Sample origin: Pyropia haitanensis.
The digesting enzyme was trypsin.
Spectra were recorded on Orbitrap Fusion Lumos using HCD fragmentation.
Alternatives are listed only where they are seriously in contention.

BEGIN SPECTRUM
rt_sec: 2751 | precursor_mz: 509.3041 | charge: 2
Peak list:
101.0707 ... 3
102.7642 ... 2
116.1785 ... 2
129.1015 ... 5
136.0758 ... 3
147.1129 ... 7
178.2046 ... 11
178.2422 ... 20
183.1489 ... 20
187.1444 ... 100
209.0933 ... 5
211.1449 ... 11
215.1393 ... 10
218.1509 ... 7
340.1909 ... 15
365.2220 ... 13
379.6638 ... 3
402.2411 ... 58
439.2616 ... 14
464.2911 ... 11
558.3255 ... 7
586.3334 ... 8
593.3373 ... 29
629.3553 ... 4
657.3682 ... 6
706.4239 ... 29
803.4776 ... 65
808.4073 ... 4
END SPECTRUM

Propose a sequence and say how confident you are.
  TIPLEVFAK - 99%

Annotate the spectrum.
y1 at 147.1129, a2 at 187.1444, internal IP at 211.1449, b2 at 215.1393, y2 at 218.1509, internal PLE at 340.1909, y3 at 365.2220, y7++ at 402.2411, internal PLEV at 439.2616, y4 at 464.2911, internal PLEVF at 586.3334, y5 at 593.3373, internal PLEVFA at 657.3682, y6 at 706.4239, y7 at 803.4776

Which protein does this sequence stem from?
Uncharacterized protein (I4F81_009712, A0ACC3CAT4, Pyropia yezoensis), residues 355 to 363.

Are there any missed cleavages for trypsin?
Zero.

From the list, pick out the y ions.
y1, y2, y3, y4, y5, y6 and y7.